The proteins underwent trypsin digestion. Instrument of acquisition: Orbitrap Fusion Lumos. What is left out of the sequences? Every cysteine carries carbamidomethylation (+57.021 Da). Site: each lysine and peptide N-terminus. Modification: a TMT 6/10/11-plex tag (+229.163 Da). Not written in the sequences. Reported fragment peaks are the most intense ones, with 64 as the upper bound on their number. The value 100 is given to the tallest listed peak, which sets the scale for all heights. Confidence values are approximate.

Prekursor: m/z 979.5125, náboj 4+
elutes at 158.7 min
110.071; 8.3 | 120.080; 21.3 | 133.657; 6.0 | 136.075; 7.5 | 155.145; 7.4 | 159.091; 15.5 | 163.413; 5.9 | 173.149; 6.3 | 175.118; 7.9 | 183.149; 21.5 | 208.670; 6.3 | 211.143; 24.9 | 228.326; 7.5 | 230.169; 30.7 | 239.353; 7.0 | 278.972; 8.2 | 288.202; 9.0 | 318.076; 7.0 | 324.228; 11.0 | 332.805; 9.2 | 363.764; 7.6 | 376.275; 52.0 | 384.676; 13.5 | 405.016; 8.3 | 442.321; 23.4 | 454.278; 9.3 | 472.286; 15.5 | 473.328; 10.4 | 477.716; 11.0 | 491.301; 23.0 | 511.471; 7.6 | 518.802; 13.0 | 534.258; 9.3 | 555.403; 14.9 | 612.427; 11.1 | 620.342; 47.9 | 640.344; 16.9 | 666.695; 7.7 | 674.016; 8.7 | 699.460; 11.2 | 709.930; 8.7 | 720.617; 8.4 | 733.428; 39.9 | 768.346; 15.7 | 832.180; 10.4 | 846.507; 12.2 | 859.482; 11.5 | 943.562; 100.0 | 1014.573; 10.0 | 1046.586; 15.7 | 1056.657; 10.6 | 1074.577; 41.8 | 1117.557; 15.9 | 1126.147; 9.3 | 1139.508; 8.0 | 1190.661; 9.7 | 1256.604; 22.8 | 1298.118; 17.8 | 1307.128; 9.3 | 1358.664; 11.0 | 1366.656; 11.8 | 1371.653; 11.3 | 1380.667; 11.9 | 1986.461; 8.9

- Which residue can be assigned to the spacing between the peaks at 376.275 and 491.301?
  A difference of 115.026 is observed; it matches aspartate (D), residue mass 115.027.

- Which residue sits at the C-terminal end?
  K, that is, lysine.

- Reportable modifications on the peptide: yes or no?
  Nope.

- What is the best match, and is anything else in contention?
  1) LVIGSCSQPSDSWDKDYDTFVLPLLEDK (high)

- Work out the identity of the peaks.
  immonium F at 120.080; immonium Y at 136.075; immonium W at 159.091; int. LP-CO at 183.149; int. LP at 211.143; whole tag at 230.169; int. LPL at 324.228; y1 at 376.275; b2 at 442.321; y6++ at 472.286; y2 at 491.301; b3 at 555.403; b4 at 612.427; y3 at 620.342; b5 at 699.460; y4 at 733.428; y5 at 846.507; b6 at 859.482; y6 at 943.562; a8 at 1046.586; y7 at 1056.657; b8 at 1074.577; b16++ at 1117.557; b18++ at 1256.604; b19-H2O++ at 1298.118; b19++ at 1307.128; b20-H2O++ at 1371.653; b20++ at 1380.667

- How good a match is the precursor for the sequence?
  Compared with the calculated m/z (979.5140), the error amounts to -1.5 ppm.

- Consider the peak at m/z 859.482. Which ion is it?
  Peak m/z 859.482 -> b6: the first 6 residues (LVIGSC), charge 1+.

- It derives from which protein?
  Twinfilin-1 (TWF1, A0ABI7XZJ4), residues 37 to 64.

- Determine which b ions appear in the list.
  b2, b3, b4, b5, b6, b8, b16, b18, b19 and b20.